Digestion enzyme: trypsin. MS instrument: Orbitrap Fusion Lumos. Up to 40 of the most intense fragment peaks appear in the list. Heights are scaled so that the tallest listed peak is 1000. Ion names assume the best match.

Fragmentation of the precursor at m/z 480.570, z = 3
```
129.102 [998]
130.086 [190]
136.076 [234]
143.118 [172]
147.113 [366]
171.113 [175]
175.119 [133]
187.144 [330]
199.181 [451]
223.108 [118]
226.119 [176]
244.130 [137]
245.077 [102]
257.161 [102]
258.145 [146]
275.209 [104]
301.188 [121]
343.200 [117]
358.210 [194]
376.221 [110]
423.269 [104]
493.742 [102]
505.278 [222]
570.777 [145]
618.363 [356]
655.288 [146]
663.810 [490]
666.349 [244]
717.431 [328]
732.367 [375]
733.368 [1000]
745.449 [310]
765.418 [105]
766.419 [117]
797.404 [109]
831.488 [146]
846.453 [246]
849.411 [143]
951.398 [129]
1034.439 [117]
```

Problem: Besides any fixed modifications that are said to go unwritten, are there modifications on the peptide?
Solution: No, there is none to report.

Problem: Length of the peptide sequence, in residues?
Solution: 13 residues in total.

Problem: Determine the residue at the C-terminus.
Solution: Lysine [K].

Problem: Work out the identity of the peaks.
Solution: [(147.113, "y1"), (376.221, "y3"), (849.411, "y7"), (493.742, "y8^2+"), (570.777, "y10^2+"), (663.810, "y12^2+"), (171.113, "b2"), (129.102, "y1-18"), (130.086, "y1-17"), (257.161, "y2-18"), (258.145, "y2-17"), (358.210, "y3-18"), (655.288, "y12-17^2+"), (143.118, "a2")]

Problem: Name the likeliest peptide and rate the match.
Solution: {"LGEGPHWDTATQK": "99%"}